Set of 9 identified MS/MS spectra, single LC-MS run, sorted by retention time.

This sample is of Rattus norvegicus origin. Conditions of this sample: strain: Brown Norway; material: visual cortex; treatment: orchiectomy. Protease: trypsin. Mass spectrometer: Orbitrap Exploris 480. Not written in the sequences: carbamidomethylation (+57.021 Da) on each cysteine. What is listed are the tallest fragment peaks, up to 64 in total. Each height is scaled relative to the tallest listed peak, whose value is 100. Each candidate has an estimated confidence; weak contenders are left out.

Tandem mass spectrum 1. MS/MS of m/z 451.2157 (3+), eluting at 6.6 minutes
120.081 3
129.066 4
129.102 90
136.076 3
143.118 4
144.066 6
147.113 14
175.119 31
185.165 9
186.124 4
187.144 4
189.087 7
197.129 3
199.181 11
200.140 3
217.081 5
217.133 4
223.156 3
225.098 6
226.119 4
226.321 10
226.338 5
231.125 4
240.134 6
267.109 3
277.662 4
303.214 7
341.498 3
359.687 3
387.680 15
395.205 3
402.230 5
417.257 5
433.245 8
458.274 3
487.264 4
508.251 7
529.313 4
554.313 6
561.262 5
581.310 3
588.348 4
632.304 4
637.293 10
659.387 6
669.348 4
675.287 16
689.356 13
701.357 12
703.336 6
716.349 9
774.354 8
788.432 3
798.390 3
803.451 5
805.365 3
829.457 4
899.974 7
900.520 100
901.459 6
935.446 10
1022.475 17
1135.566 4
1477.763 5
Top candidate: DTLSHEDHGKGR - firm, 99%
Peak identities:
120.081 3 n/a
129.066 4 n/a
129.102 90 n/a
136.076 3 n/a
143.118 4 n/a
144.066 6 n/a
147.113 14 n/a
175.119 31 y1
185.165 9 n/a
186.124 4 n/a
187.144 4 n/a
189.087 7 a2
197.129 3 n/a
199.181 11 n/a
200.140 3 n/a
217.081 5 b2
217.133 4 n/a
223.156 3 n/a
225.098 6 n/a
226.119 4 n/a
226.321 10 n/a
226.338 5 n/a
231.125 4 n/a
240.134 6 n/a
267.109 3 n/a
277.662 4 y5^2
303.214 7 n/a
341.498 3 y9^3
359.687 3 n/a
387.680 15 n/a
395.205 3 n/a
402.230 5 n/a
417.257 5 y4
433.245 8 n/a
458.274 3 n/a
487.264 4 n/a
508.251 7 n/a
529.313 4 n/a
554.313 6 y5
561.262 5 n/a
581.310 3 n/a
588.348 4 n/a
632.304 4 n/a
637.293 10 n/a
659.387 6 n/a
669.348 4 y6
675.287 16 n/a
689.356 13 n/a
701.357 12 n/a
703.336 6 n/a
716.349 9 n/a
774.354 8 n/a
788.432 3 n/a
798.390 3 y7
803.451 5 n/a
805.365 3 n/a
829.457 4 n/a
899.974 7 n/a
900.520 100 n/a
901.459 6 n/a
935.446 10 y8
1022.475 17 y9
1135.566 4 y10
1477.763 5 n/a

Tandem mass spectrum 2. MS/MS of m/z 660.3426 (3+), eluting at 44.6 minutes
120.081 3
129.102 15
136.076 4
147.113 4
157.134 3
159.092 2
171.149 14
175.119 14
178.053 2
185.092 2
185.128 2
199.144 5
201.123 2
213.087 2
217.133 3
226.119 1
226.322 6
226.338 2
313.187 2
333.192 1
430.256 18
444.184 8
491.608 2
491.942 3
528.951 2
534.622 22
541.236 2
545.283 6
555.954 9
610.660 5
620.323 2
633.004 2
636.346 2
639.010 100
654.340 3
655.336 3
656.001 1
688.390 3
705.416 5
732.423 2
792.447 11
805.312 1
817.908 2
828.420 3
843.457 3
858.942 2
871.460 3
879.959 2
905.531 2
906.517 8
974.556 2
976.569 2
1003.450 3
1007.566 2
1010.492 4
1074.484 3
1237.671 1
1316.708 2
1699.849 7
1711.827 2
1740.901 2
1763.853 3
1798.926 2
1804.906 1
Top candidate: VVDEREQM(+15.99)AISGGFIRR - good, 90%
Peak identities:
120.081 3 immonium F
129.102 15 n/a
136.076 4 n/a
147.113 4 n/a
157.134 3 n/a
159.092 2 n/a
171.149 14 a2
175.119 14 y1
178.053 2 n/a
185.092 2 n/a
185.128 2 n/a
199.144 5 b2
201.123 2 n/a
213.087 2 n/a
217.133 3 n/a
226.119 1 n/a
226.322 6 n/a
226.338 2 n/a
313.187 2 n/a
333.192 1 n/a
430.256 18 n/a
444.184 8 n/a
491.608 2 n/a
491.942 3 n/a
528.951 2 n/a
534.622 22 n/a
541.236 2 n/a
545.283 6 n/a
555.954 9 y14^3
610.660 5 n/a
620.323 2 n/a
633.004 2 n/a
636.346 2 n/a
639.010 100 precursor-64^3
654.340 3 precursor-18^3
655.336 3 n/a
656.001 1 n/a
688.390 3 y6-17
705.416 5 y6
732.423 2 n/a
792.447 11 y7
805.312 1 n/a
817.908 2 n/a
828.420 3 n/a
843.457 3 n/a
858.942 2 n/a
871.460 3 n/a
879.959 2 n/a
905.531 2 y8
906.517 8 n/a
974.556 2 n/a
976.569 2 y9
1003.450 3 b8
1007.566 2 n/a
1010.492 4 b9-64
1074.484 3 b9
1237.671 1 n/a
1316.708 2 y12-64
1699.849 7 n/a
1711.827 2 n/a
1740.901 2 b16-64
1763.853 3 y15-17
1798.926 2 n/a
1804.906 1 b16

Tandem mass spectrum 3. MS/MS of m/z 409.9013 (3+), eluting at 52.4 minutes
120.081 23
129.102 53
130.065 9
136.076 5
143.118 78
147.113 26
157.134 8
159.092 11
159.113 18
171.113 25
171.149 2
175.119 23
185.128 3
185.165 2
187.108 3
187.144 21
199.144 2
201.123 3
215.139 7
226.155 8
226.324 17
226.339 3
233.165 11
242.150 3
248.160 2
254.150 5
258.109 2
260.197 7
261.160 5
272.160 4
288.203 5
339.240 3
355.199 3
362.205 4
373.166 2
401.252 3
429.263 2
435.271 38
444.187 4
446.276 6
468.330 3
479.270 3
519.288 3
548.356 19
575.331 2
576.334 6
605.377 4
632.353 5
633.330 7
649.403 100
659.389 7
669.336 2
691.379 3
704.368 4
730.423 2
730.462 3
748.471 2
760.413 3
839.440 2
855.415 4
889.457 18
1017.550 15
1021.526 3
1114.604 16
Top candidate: IPKEQWWLK - firm, 99%
Peak identities:
120.081 23 n/a
129.102 53 y1-18
130.065 9 n/a
136.076 5 n/a
143.118 78 n/a
147.113 26 y1
157.134 8 n/a
159.092 11 immonium W
159.113 18 n/a
171.113 25 n/a
171.149 2 n/a
175.119 23 n/a
185.128 3 n/a
185.165 2 n/a
187.108 3 n/a
187.144 21 n/a
199.144 2 n/a
201.123 3 n/a
215.139 7 n/a
226.155 8 n/a
226.324 17 n/a
226.339 3 n/a
233.165 11 n/a
242.150 3 n/a
248.160 2 n/a
254.150 5 n/a
258.109 2 n/a
260.197 7 y2
261.160 5 n/a
272.160 4 n/a
288.203 5 n/a
339.240 3 b3
355.199 3 n/a
362.205 4 n/a
373.166 2 n/a
401.252 3 n/a
429.263 2 n/a
435.271 38 n/a
444.187 4 n/a
446.276 6 y3
468.330 3 n/a
479.270 3 n/a
519.288 3 n/a
548.356 19 n/a
575.331 2 n/a
576.334 6 n/a
605.377 4 n/a
632.353 5 y4
633.330 7 n/a
649.403 100 n/a
659.389 7 n/a
669.336 2 n/a
691.379 3 n/a
704.368 4 n/a
730.423 2 n/a
730.462 3 n/a
748.471 2 n/a
760.413 3 y5
839.440 2 n/a
855.415 4 n/a
889.457 18 y6
1017.550 15 y7
1021.526 3 n/a
1114.604 16 y8

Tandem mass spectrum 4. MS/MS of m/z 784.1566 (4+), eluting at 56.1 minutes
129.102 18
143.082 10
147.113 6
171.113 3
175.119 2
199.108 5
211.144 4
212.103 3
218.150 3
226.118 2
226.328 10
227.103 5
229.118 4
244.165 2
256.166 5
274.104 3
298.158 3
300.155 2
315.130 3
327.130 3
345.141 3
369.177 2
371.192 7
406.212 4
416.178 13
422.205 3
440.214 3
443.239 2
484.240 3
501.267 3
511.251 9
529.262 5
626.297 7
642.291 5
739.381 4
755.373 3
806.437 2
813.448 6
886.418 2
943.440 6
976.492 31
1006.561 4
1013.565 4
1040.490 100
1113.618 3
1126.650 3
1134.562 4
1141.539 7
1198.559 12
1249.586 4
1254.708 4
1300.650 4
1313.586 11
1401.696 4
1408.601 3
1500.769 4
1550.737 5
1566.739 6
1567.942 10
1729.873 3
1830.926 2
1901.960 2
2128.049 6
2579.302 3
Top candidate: SKPELPPGLSPEATTQVTPSRPDSGEAGLSK - good, 90%
Peak identities:
129.102 18 y1-18
143.082 10 n/a
147.113 6 y1
171.113 3 n/a
175.119 2 n/a
199.108 5 b2-17
211.144 4 n/a
212.103 3 n/a
218.150 3 n/a
226.118 2 n/a
226.328 10 n/a
227.103 5 n/a
229.118 4 n/a
244.165 2 n/a
256.166 5 n/a
274.104 3 n/a
298.158 3 n/a
300.155 2 n/a
315.130 3 n/a
327.130 3 n/a
345.141 3 n/a
369.177 2 n/a
371.192 7 n/a
406.212 4 n/a
416.178 13 n/a
422.205 3 n/a
440.214 3 n/a
443.239 2 n/a
484.240 3 n/a
501.267 3 n/a
511.251 9 n/a
529.262 5 n/a
626.297 7 n/a
642.291 5 n/a
739.381 4 n/a
755.373 3 n/a
806.437 2 b8
813.448 6 n/a
886.418 2 n/a
943.440 6 y10-17
976.492 31 n/a
1006.561 4 b10
1013.565 4 n/a
1040.490 100 n/a
1113.618 3 n/a
1126.650 3 n/a
1134.562 4 n/a
1141.539 7 n/a
1198.559 12 n/a
1249.586 4 n/a
1254.708 4 n/a
1300.650 4 y13
1313.586 11 n/a
1401.696 4 y14
1408.601 3 n/a
1500.769 4 y15
1550.737 5 n/a
1566.739 6 n/a
1567.942 10 n/a
1729.873 3 y17
1830.926 2 y18
1901.960 2 y19
2128.049 6 y21
2579.302 3 y26
Apparently also in the isolation window: WKQLSLPLQEAQK (2+, m/z 784.94): b3 443.239, y7 813.448, y9 1013.565, y10 1126.650, y11 1254.708

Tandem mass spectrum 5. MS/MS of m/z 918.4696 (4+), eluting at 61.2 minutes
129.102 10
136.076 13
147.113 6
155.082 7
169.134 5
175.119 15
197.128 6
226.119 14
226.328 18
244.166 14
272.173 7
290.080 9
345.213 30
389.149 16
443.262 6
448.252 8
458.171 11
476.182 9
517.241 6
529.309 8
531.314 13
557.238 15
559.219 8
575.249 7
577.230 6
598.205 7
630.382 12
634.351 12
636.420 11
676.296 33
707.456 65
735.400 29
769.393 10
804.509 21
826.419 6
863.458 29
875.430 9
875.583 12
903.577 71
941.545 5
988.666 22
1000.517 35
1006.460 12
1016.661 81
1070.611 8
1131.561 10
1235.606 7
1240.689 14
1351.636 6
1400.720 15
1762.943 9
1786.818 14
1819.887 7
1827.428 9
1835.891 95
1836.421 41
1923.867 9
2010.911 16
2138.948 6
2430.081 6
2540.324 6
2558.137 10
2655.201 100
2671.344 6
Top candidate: RPGIIVAPVLPGAYQQSHSQGYGYMHQTSVSSVR - firm, 99%
Peak identities:
129.102 10 n/a
136.076 13 immonium Y
147.113 6 n/a
155.082 7 int(PG)
169.134 5 int(PV-28)
175.119 15 y1
197.128 6 int(PV)
226.119 14 int(PGA)
226.328 18 n/a
244.166 14 n/a
272.173 7 n/a
290.080 9 n/a
345.213 30 n/a
389.149 16 n/a
443.262 6 n/a
448.252 8 y4
458.171 11 n/a
476.182 9 n/a
517.241 6 int(PGAYQ)
529.309 8 y5-18
531.314 13 n/a
557.238 15 n/a
559.219 8 n/a
575.249 7 n/a
577.230 6 n/a
598.205 7 n/a
630.382 12 n/a
634.351 12 y6
636.420 11 b6
676.296 33 n/a
707.456 65 b7
735.400 29 y7
769.393 10 n/a
804.509 21 b8
826.419 6 n/a
863.458 29 y8
875.430 9 n/a
875.583 12 a9
903.577 71 b9
941.545 5 n/a
988.666 22 a10
1000.517 35 y9
1006.460 12 n/a
1016.661 81 b10
1070.611 8 n/a
1131.561 10 y10
1235.606 7 n/a
1240.689 14 n/a
1351.636 6 y12
1400.720 15 n/a
1762.943 9 n/a
1786.818 14 y16
1819.887 7 n/a
1827.428 9 n/a
1835.891 95 n/a
1836.421 41 n/a
1923.867 9 y17
2010.911 16 y18
2138.948 6 n/a
2430.081 6 y21
2540.324 6 b24
2558.137 10 y23
2655.201 100 y24
2671.344 6 b25

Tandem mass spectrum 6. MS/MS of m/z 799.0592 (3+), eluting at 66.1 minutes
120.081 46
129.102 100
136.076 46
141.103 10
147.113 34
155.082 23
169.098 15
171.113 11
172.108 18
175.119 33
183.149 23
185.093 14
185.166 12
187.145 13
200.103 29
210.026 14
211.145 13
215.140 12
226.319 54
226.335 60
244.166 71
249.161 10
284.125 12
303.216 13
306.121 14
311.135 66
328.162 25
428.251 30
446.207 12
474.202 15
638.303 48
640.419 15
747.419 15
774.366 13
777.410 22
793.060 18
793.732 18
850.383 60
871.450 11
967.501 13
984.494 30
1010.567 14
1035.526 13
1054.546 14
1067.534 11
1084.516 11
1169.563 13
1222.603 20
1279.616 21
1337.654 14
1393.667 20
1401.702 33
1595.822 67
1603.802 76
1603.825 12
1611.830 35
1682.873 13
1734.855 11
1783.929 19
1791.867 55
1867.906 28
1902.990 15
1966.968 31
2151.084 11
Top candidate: QAQYLGMPINGPFKPDHYRY - firm, 99%
Peak identities:
120.081 46 immonium F
129.102 100 n/a
136.076 46 immonium Y
141.103 10 n/a
147.113 34 n/a
155.082 23 n/a
169.098 15 n/a
171.113 11 n/a
172.108 18 a2
175.119 33 n/a
183.149 23 n/a
185.093 14 n/a
185.166 12 n/a
187.145 13 n/a
200.103 29 b2
210.026 14 n/a
211.145 13 n/a
215.140 12 n/a
226.319 54 n/a
226.335 60 n/a
244.166 71 n/a
249.161 10 n/a
284.125 12 n/a
303.216 13 n/a
306.121 14 n/a
311.135 66 b3-17
328.162 25 b3
428.251 30 n/a
446.207 12 n/a
474.202 15 b4-17
638.303 48 y4
640.419 15 n/a
747.419 15 n/a
774.366 13 b7-18
777.410 22 n/a
793.060 18 precursor-18^3
793.732 18 n/a
850.383 60 y6
871.450 11 n/a
967.501 13 n/a
984.494 30 b9-18
1010.567 14 n/a
1035.526 13 n/a
1054.546 14 n/a
1067.534 11 n/a
1084.516 11 n/a
1169.563 13 n/a
1222.603 20 y9
1279.616 21 y10
1337.654 14 n/a
1393.667 20 y11
1401.702 33 n/a
1595.822 67 n/a
1603.802 76 y13
1603.825 12 n/a
1611.830 35 n/a
1682.873 13 n/a
1734.855 11 y14
1783.929 19 n/a
1791.867 55 y15
1867.906 28 n/a
1902.990 15 n/a
1966.968 31 n/a
2151.084 11 n/a

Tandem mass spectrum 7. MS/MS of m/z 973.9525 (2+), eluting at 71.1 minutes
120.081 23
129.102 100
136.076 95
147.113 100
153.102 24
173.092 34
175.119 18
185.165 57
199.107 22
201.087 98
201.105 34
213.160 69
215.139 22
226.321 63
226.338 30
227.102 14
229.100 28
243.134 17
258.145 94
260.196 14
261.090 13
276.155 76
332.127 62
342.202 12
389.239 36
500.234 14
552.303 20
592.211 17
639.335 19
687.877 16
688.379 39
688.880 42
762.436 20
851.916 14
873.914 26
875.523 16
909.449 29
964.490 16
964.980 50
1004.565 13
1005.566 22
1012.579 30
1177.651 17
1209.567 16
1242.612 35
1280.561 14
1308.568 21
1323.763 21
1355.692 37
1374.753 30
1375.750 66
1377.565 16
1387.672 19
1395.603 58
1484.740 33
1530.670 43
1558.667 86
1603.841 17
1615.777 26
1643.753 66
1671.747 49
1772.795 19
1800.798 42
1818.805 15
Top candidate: AEMMELNDRFASYIEK - firm, 99%
Peak identities:
120.081 23 immonium F
129.102 100 y1-18
136.076 95 immonium Y
147.113 100 y1
153.102 24 n/a
173.092 34 a2
175.119 18 n/a
185.165 57 n/a
199.107 22 n/a
201.087 98 b2
201.105 34 n/a
213.160 69 n/a
215.139 22 int(EL-28)
226.321 63 n/a
226.338 30 n/a
227.102 14 n/a
229.100 28 n/a
243.134 17 int(EL)
258.145 94 y2-18
260.196 14 n/a
261.090 13 int(EM)
276.155 76 y2
332.127 62 b3
342.202 12 n/a
389.239 36 y3
500.234 14 n/a
552.303 20 y4
592.211 17 b5
639.335 19 y5
687.877 16 n/a
688.379 39 n/a
688.880 42 n/a
762.436 20 n/a
851.916 14 n/a
873.914 26 y14^2
875.523 16 n/a
909.449 29 n/a
964.490 16 n/a
964.980 50 n/a
1004.565 13 n/a
1005.566 22 n/a
1012.579 30 n/a
1177.651 17 n/a
1209.567 16 n/a
1242.612 35 y10
1280.561 14 n/a
1308.568 21 b11
1323.763 21 n/a
1355.692 37 y11
1374.753 30 n/a
1375.750 66 n/a
1377.565 16 n/a
1387.672 19 n/a
1395.603 58 b12
1484.740 33 y12
1530.670 43 a13
1558.667 86 b13
1603.841 17 n/a
1615.777 26 y13
1643.753 66 a14
1671.747 49 b14
1772.795 19 a15
1800.798 42 b15
1818.805 15 n/a
Apparently also in the isolation window: VLEPMPTTAEISTSGAVLK (2+, m/z 972.52): b2 213.160, y2 260.196, b3 342.202, y8 762.436, y9 875.523, y10 1004.565, y14 1374.753

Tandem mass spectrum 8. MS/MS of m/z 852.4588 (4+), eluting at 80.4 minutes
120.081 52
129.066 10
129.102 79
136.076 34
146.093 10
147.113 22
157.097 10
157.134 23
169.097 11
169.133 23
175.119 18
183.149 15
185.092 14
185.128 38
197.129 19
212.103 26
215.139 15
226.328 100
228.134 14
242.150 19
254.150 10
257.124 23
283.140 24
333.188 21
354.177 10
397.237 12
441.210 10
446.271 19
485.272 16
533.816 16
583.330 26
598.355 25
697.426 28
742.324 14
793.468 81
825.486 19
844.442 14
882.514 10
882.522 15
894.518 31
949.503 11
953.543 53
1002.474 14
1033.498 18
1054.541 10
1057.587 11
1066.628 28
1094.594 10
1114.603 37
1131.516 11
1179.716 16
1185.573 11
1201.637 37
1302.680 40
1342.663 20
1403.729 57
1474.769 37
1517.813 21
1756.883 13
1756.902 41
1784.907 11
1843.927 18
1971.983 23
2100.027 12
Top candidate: LGKADIVQQLLQQGASPNAATTSGYTPLHLSAR - firm, 99%
Peak identities:
120.081 52 n/a
129.066 10 int(GA)
129.102 79 n/a
136.076 34 immonium Y
146.093 10 n/a
147.113 22 n/a
157.097 10 int(SP-28)
157.134 23 n/a
169.097 11 n/a
169.133 23 n/a
175.119 18 y1
183.149 15 n/a
185.092 14 int(SP)
185.128 38 n/a
197.129 19 n/a
212.103 26 int(PN)
215.139 15 n/a
226.328 100 n/a
228.134 14 int(VQ)
242.150 19 int(QL)
254.150 10 n/a
257.124 23 int(QQ)
283.140 24 int(PNA)
333.188 21 y3
354.177 10 int(PNAA)
397.237 12 y7^2
441.210 10 n/a
446.271 19 y4
485.272 16 b5
533.816 16 b10^2
583.330 26 y5
598.355 25 b6
697.426 28 b7
742.324 14 n/a
793.468 81 y7
825.486 19 b8
844.442 14 n/a
882.514 10 n/a
882.522 15 n/a
894.518 31 y8
949.503 11 n/a
953.543 53 b9
1002.474 14 n/a
1033.498 18 n/a
1054.541 10 n/a
1057.587 11 y9
1066.628 28 b10
1094.594 10 b22-18^2
1114.603 37 y10
1131.516 11 n/a
1179.716 16 b11
1185.573 11 n/a
1201.637 37 y11
1302.680 40 y12
1342.663 20 n/a
1403.729 57 y13
1474.769 37 y14
1517.813 21 n/a
1756.883 13 n/a
1756.902 41 y17
1784.907 11 n/a
1843.927 18 y18
1971.983 23 y20
2100.027 12 y21

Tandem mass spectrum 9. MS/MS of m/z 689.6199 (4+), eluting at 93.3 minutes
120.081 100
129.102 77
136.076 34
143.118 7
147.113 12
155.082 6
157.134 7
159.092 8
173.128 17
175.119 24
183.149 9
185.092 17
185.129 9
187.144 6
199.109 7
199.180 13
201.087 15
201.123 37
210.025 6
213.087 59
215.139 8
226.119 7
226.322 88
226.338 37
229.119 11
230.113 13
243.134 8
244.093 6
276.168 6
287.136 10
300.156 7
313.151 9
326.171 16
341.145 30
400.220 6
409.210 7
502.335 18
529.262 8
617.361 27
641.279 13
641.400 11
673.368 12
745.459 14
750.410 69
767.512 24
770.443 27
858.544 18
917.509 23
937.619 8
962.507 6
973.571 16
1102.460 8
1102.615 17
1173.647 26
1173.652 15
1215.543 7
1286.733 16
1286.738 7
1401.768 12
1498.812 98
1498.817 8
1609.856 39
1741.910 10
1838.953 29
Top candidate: IKSQALEFPDQPDIAEDLKDLITR - firm, 99%
Peak identities:
120.081 100 immonium F
129.102 77 n/a
136.076 34 n/a
143.118 7 n/a
147.113 12 n/a
155.082 6 n/a
157.134 7 int(AL-28)
159.092 8 n/a
173.128 17 n/a
175.119 24 y1
183.149 9 n/a
185.092 17 int(PD-28)
185.129 9 int(AL)
187.144 6 int(IT-28)
199.109 7 n/a
199.180 13 n/a
201.087 15 int(AE)
201.123 37 int(DI-28)
210.025 6 n/a
213.087 59 int(PD)
215.139 8 int(IT)
226.119 7 int(QP)
226.322 88 n/a
226.338 37 n/a
229.119 11 int(DI)
230.113 13 n/a
243.134 8 int(LE)
244.093 6 int(DQ)
276.168 6 y2
287.136 10 int(SQA)
300.156 7 int(DIA)
313.151 9 n/a
326.171 16 int(PDI)
341.145 30 int(PDQ)
400.220 6 int(SQAL)
409.210 7 n/a
502.335 18 y4
529.262 8 n/a
617.361 27 y5
641.279 13 int(PDIAED)
641.400 11 b6
673.368 12 n/a
745.459 14 y6
750.410 69 n/a
767.512 24 n/a
770.443 27 b7
858.544 18 y7
917.509 23 b8
937.619 8 n/a
962.507 6 n/a
973.571 16 y8
1102.460 8 n/a
1102.615 17 y9
1173.647 26 y10
1173.652 15 n/a
1215.543 7 n/a
1286.733 16 y11
1286.738 7 n/a
1401.768 12 y12
1498.812 98 y13
1498.817 8 n/a
1609.856 39 y14-17
1741.910 10 y15
1838.953 29 y16